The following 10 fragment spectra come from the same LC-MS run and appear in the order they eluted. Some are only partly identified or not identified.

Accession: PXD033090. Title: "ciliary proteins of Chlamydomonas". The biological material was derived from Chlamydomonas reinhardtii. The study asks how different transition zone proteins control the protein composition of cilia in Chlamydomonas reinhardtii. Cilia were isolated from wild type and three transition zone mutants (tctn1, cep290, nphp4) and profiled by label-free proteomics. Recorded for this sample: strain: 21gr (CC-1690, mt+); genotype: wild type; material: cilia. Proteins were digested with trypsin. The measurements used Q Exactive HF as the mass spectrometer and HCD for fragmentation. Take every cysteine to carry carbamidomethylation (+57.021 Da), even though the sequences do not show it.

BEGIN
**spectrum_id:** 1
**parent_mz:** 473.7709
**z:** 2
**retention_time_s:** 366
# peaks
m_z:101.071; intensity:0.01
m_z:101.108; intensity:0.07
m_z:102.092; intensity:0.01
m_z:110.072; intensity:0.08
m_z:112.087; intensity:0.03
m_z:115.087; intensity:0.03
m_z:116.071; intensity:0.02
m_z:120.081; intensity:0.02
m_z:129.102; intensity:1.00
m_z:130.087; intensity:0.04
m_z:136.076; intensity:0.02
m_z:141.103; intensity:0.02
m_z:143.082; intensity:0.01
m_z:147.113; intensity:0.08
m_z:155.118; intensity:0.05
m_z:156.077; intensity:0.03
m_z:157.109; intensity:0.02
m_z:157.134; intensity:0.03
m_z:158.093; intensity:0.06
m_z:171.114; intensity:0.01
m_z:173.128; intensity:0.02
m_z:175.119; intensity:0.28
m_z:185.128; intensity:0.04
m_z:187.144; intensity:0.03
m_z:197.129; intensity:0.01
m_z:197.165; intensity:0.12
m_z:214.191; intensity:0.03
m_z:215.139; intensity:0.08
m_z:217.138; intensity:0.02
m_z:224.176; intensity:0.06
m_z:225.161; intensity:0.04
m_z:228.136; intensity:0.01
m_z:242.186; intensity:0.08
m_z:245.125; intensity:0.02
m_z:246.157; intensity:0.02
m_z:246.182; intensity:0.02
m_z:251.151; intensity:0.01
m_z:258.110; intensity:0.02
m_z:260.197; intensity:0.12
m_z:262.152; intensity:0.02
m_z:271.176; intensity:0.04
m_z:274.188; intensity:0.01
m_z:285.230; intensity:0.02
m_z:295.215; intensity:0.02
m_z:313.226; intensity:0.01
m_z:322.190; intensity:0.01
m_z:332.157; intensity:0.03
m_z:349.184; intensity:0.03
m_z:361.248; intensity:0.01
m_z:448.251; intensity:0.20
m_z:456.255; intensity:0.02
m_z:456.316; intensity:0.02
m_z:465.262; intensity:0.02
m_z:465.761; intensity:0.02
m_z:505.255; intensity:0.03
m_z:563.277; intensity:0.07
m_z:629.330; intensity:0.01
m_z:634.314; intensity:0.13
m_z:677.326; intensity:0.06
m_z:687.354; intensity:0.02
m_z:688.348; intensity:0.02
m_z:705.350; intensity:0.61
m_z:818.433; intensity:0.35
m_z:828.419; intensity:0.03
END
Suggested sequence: KLAADVSSR
How sure: 99%
Peak identities: a1 at 101.108, imm. R-NH3 at 112.087, int AA-CO at 115.087, int AA at 143.082, y1-H2O at 157.109, int LA-CO at 157.134, y1-NH3 at 158.093, y1 at 175.119, int LA at 185.128, a2 at 214.191, b2-H2O at 224.176, b2-NH3 at 225.161, b2 at 242.186, y2-NH3 at 245.125, int AAD at 258.110, y2 at 262.152, a3 at 285.230, b3-H2O at 295.215, b3 at 313.226, y3-NH3 at 332.157, y3 at 349.184, y4 at 448.251, p-NH3++ at 465.262, p-NH3++ 13C at 465.761, y5 at 563.277, y6 at 634.314, y7-H2O at 687.354, y7 at 705.350, y8 at 818.433

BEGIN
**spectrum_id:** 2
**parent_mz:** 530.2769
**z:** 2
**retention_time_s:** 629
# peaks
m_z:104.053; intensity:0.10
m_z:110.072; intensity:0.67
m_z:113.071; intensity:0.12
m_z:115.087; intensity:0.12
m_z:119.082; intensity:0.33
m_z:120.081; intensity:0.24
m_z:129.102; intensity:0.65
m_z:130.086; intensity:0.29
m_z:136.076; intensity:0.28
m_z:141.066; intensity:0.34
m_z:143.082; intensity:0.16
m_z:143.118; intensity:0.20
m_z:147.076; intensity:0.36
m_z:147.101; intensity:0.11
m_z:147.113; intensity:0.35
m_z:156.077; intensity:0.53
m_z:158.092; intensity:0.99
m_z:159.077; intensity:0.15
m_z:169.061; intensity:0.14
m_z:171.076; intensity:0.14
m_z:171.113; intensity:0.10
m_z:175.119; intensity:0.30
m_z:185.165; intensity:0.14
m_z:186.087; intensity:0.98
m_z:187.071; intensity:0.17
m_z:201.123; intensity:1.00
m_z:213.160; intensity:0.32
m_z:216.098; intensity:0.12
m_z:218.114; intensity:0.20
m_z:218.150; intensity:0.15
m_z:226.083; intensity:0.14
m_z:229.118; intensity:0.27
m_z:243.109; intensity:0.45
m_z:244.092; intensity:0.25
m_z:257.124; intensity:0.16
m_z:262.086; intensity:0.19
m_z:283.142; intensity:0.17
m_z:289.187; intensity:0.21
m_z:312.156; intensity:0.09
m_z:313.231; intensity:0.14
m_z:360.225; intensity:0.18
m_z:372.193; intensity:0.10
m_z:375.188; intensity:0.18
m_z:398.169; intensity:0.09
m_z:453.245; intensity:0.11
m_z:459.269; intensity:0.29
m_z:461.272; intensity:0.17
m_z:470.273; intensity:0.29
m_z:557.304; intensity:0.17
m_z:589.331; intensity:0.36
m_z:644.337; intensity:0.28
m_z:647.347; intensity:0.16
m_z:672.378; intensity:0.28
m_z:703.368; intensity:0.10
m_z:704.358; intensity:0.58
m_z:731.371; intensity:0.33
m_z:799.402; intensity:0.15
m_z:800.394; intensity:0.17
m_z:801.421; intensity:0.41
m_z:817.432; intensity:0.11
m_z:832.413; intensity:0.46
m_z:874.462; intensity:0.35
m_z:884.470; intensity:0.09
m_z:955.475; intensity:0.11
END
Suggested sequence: none found
Some peaks fit a peptide that may have been co-isolated: DITSSSPPTR, 2+, precursor 530.77. Ions: y1 at 175.119, b2 at 229.118, y4 at 470.273, y5 at 557.304, y6 at 644.337, y7 at 731.371, y8 at 832.413

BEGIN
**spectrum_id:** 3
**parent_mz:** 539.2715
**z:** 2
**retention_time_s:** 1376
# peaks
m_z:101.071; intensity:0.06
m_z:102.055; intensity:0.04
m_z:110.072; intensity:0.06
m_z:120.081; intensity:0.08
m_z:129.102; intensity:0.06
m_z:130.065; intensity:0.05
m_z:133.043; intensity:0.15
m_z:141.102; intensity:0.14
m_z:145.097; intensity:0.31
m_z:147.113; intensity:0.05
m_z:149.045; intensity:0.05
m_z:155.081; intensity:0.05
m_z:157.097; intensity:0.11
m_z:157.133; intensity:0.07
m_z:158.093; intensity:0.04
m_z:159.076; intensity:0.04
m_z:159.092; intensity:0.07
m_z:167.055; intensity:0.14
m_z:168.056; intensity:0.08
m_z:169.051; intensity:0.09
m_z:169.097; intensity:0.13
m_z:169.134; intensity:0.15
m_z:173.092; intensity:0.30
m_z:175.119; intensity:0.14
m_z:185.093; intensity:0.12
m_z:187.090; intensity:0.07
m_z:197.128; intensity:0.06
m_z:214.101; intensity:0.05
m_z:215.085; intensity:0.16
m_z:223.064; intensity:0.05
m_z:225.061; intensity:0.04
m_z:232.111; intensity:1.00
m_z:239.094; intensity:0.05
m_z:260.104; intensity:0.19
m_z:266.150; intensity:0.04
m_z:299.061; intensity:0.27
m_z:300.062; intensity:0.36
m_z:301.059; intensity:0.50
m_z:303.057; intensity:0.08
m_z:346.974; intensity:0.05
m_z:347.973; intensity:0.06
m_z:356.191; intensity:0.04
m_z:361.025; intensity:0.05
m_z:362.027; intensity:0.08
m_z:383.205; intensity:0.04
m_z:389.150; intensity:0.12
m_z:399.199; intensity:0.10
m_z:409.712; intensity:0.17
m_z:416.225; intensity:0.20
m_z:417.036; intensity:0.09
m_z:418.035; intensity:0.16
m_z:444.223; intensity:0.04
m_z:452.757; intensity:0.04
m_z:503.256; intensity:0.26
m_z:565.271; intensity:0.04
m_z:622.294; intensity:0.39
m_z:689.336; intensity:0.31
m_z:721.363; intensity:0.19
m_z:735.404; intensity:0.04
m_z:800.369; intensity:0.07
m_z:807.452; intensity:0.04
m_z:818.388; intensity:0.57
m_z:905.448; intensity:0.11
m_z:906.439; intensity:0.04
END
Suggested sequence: none found

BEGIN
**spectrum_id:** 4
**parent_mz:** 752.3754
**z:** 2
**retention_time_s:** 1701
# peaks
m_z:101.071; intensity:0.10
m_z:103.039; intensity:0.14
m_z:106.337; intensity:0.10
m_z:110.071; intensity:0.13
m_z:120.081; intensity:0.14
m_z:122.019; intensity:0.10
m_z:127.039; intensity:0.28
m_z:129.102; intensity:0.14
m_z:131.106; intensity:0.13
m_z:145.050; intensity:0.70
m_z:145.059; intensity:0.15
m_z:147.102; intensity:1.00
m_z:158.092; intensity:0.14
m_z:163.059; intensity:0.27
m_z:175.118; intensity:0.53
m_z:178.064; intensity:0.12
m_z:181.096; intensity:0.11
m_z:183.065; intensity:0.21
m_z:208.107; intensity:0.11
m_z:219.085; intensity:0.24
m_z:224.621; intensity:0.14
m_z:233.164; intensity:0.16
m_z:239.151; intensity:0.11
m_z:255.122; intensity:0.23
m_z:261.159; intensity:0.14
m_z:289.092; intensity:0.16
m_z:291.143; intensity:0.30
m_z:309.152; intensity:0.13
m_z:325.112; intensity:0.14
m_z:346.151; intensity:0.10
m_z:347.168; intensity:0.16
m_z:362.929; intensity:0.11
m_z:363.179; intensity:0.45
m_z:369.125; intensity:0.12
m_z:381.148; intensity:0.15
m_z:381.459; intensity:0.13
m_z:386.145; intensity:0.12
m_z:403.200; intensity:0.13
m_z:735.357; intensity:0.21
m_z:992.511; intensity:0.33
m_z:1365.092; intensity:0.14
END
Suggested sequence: unassigned

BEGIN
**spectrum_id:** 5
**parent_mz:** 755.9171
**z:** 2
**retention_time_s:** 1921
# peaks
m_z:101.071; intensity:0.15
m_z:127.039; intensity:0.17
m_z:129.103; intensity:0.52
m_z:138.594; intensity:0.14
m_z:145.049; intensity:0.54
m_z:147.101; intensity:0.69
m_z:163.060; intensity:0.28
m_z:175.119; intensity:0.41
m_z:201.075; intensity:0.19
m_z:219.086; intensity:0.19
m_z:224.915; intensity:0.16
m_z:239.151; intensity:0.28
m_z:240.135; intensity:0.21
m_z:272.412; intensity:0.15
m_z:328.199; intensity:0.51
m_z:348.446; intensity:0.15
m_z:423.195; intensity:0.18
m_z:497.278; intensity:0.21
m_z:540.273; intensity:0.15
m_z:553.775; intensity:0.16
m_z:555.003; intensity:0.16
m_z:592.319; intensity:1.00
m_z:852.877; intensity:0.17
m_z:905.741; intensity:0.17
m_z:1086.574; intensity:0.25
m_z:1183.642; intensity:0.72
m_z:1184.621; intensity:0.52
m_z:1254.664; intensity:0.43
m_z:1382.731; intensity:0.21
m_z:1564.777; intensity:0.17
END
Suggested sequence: KQAPPTETEILQR
How sure: 90%
Peak identities: imm. Q at 101.071, y1 at 175.119, b2-H2O at 239.151, b2-NH3 at 240.135, b3 at 328.199, y10++ at 592.319, y9 at 1086.574, y10 at 1183.642, y11 at 1254.664, y12 at 1382.731

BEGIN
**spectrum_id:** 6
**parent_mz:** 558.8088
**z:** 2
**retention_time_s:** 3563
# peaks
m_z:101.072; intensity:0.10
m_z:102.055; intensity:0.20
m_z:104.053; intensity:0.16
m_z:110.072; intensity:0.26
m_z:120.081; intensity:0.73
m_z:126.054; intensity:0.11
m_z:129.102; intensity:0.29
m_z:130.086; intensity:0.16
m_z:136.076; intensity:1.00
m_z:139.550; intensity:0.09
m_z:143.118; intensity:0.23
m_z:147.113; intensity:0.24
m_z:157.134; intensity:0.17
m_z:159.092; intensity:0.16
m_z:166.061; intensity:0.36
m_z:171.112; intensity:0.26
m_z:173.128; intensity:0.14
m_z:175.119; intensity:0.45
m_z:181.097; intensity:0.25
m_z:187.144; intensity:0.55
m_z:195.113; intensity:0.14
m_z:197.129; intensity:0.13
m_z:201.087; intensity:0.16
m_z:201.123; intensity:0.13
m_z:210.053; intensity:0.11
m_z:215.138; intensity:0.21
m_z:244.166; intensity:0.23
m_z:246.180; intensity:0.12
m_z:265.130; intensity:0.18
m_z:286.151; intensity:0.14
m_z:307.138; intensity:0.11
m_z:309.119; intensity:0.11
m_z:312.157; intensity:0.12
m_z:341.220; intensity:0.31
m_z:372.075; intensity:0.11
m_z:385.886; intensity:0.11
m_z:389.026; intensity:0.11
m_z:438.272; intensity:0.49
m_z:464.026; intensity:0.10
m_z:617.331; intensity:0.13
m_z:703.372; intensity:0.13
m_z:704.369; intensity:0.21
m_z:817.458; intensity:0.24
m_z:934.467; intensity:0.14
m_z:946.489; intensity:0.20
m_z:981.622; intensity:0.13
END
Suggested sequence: unidentified

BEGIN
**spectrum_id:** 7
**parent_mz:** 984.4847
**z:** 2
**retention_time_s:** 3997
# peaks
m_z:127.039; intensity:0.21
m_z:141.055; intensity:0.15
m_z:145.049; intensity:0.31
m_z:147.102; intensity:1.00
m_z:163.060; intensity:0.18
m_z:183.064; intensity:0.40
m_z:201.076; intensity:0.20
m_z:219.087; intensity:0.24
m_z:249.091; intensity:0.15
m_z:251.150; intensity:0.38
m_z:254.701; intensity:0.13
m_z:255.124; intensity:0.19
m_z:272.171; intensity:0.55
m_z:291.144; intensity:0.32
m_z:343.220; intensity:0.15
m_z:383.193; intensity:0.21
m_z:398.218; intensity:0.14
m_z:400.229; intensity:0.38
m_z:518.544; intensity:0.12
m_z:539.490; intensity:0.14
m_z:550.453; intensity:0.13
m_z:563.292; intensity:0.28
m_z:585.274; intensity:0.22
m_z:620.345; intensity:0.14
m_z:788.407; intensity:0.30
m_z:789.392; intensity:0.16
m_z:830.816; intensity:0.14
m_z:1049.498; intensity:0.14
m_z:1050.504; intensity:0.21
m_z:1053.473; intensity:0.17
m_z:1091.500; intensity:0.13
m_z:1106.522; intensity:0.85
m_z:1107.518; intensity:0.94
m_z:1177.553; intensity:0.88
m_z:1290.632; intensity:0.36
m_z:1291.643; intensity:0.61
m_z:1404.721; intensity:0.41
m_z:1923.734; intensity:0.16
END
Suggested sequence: no confident match

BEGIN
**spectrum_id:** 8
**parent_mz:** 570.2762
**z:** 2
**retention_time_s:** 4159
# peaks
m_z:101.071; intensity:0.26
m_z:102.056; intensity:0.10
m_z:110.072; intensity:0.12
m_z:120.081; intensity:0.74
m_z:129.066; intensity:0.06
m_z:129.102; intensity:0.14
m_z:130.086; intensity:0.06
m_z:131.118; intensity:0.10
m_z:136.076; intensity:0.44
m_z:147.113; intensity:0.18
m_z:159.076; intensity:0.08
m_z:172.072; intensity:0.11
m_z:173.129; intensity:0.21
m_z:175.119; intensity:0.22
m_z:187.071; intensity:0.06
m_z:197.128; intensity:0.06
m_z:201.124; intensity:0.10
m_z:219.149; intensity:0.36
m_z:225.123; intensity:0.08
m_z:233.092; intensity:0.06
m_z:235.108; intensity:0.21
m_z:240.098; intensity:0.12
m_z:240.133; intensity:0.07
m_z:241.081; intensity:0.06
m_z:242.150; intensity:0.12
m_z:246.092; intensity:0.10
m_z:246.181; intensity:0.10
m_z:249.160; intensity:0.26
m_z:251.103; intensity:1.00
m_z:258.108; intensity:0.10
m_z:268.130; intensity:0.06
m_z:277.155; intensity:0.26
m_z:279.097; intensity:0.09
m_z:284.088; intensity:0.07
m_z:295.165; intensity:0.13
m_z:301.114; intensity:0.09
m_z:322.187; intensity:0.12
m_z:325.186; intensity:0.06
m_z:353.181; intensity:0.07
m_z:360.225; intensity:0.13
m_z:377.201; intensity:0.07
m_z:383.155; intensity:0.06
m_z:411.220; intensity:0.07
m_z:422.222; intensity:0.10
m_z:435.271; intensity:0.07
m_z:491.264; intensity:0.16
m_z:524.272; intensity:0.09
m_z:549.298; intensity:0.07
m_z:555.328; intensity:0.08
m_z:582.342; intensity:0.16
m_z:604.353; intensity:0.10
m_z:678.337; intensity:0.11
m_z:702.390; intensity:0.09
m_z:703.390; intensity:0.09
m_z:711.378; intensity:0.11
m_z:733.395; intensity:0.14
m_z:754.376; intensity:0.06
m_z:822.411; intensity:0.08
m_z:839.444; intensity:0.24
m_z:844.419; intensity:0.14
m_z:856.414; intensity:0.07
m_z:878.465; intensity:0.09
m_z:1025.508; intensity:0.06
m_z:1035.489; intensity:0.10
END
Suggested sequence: NGEQEFIFR
How sure: 90%
Peak identities: imm. Q at 101.071, imm. E at 102.056, imm. F at 120.081, b2 at 172.072, y1 at 175.119, b3-NH3 at 284.088, b3 at 301.114, y2 at 322.187, y6-H2O++ at 411.220, y3 at 435.271, y4 at 582.342, y5 at 711.378, y6-NH3 at 822.411, y6 at 839.444, y8 at 1025.508
Looks chimeric with: DYQELMNVK, 2+, precursor 570.28. Ions: y1 at 147.113, y2 at 246.181, b2 at 279.097, y3 at 360.225, y4 at 491.264, y5 at 604.353, y6 at 733.395

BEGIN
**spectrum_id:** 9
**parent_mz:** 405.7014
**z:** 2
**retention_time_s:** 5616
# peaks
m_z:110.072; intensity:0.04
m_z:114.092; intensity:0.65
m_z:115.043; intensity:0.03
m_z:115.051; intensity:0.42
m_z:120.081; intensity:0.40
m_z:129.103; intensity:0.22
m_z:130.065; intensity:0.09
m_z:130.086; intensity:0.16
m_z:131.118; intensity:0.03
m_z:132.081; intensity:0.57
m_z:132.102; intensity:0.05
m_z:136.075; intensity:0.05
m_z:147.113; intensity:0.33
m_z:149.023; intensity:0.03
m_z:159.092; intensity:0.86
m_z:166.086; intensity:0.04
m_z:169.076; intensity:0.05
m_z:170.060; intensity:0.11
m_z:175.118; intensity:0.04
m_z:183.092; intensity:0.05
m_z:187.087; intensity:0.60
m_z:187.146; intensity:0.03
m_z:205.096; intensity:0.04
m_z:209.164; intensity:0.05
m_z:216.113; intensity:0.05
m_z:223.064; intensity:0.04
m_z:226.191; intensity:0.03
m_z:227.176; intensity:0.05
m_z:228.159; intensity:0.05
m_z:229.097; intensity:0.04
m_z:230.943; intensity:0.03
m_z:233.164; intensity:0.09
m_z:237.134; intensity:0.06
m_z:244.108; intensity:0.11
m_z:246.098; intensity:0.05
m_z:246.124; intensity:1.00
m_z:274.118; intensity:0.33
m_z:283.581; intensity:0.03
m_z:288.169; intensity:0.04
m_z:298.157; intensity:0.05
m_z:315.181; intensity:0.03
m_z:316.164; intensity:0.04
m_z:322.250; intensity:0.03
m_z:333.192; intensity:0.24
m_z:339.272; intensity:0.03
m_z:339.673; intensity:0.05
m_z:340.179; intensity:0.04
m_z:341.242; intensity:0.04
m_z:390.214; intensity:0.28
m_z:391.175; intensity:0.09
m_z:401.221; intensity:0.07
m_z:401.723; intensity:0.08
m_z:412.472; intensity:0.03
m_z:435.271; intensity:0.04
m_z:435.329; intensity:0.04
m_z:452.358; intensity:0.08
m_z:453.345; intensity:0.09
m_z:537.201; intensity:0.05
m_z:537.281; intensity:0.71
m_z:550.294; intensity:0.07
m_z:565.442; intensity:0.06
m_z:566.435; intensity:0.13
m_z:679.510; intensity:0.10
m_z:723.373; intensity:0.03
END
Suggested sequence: none found

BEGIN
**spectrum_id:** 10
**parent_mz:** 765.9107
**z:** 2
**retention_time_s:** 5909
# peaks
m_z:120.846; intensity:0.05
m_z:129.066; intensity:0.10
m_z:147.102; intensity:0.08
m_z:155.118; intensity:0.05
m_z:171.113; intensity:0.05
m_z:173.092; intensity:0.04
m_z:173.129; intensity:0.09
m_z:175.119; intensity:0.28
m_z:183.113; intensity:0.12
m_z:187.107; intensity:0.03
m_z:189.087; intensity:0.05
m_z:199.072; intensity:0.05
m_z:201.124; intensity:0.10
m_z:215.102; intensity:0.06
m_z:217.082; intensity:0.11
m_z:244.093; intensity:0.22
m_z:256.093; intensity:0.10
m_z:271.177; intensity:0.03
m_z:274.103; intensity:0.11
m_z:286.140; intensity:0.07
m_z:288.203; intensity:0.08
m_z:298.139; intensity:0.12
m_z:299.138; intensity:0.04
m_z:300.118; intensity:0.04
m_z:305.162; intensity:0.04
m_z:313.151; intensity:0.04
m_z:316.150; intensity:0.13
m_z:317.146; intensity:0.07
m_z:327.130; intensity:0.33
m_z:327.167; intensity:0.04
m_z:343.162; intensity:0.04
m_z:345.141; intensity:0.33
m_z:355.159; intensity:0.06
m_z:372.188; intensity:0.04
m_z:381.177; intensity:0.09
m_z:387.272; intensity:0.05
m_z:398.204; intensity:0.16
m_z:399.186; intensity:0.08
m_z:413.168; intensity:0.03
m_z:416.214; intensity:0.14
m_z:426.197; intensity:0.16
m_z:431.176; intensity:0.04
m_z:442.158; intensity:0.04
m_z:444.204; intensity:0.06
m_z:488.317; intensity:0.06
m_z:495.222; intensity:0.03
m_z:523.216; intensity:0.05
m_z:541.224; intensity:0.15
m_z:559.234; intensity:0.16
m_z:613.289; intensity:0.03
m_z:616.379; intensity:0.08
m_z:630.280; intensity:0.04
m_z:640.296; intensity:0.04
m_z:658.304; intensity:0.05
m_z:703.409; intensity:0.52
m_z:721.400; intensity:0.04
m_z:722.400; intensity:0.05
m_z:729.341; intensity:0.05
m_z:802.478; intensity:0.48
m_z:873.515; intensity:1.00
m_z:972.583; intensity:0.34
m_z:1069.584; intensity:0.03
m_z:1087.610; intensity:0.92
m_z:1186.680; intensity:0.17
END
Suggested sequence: DVAASSGQIDIVSLR
How sure: 35%
Peak identities: y1 at 175.119, a2 at 187.107, b2 at 215.102, y2-NH3 at 271.177, b3 at 286.140, y2 at 288.203, int AASS at 317.146, b5-H2O at 426.197, y10 at 1087.610